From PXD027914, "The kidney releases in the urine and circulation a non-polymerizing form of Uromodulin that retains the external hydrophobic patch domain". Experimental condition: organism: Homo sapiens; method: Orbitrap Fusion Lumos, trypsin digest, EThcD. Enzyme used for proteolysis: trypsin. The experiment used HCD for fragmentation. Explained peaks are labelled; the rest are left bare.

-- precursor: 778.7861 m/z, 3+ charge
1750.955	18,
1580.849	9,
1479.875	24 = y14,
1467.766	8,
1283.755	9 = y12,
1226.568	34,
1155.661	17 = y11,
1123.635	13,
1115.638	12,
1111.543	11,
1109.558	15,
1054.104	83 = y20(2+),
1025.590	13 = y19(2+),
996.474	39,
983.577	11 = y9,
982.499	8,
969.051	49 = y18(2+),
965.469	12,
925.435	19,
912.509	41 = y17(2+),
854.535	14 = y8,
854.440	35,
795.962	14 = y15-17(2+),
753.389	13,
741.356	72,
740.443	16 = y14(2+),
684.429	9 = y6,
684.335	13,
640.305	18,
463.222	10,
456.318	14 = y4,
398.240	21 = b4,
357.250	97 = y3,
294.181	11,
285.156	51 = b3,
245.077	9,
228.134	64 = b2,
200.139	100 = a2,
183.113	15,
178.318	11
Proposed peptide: NLGLLSEQPVKTAEGLEVVPLK (prob. 0.90)
Modified residues: none; Theoretical neutral mass: 2333.3206 Da; Bond coverage: 12 of 21; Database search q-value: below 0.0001; Neutral mass: 2333.336 Da; Order not fixed by the main ion series: N1-L2, S6-Q8, P9-V10, T12-A13, G15-L16, E17-V18, P20-K22